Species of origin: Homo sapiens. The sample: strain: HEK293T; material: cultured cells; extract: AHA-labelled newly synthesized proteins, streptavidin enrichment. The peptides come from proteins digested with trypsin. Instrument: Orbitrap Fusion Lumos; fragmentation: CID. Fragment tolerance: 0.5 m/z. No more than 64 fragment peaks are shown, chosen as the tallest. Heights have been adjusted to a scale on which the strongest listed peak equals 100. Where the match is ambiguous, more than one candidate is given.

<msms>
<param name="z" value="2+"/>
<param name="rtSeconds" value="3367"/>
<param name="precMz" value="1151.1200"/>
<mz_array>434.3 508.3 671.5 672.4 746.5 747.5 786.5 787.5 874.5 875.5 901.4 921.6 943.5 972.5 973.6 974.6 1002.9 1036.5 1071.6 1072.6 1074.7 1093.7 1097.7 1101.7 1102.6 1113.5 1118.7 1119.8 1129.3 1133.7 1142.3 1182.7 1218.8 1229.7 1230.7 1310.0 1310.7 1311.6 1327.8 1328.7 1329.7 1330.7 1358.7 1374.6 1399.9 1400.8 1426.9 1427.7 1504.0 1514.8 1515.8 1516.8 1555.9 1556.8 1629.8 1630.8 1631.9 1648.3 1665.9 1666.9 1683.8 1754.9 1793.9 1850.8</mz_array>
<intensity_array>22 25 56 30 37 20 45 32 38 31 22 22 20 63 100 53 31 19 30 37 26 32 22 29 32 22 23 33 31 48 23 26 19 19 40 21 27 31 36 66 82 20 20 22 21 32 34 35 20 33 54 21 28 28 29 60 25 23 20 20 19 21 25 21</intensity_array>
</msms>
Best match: [TMTpro]-ELAQQVQ[Deamidated]QVADDYGK[TMTpro] - 0.45; [TMTpro]-ELAQQVQQ[Deamidated]VADDYGK[TMTpro] - 0.25; [TMTpro]-ELAQQ[Deamidated]VQQVADDYGK[TMTpro] - 0.20
Too few site-determining ions to place the modification firmly.
Protein's organism: Homo sapiens
Peaks accounted for (top candidate):
508.3	y2
671.5	y3
786.5	y4
901.4	y5
972.5	y6
1071.6	y7
1328.7	y9
1427.7	y10
1555.9	y11
1683.8	y12
1754.9	y13
434.3	b1
746.5	b4
874.5	b5
973.6	b6
1102.6	b7
1230.7	b8
1329.7	b9
1400.8	b10
1515.8	b11
1630.8	b12
1793.9	b13
1850.8	b14
1182.7	y8-NH3
1310.7	y9-H2O
1665.9	y12-H2O
1074.7	a7
1142.3	precursor-H2O²⁺
672.4	y3 13C
747.5	b4 13C
974.6	b6 13C
1330.7	b9 13C
1516.8	b11 13C
1556.8	y11 13C
1631.9	b12 13C
1666.9	y12-H2O 13C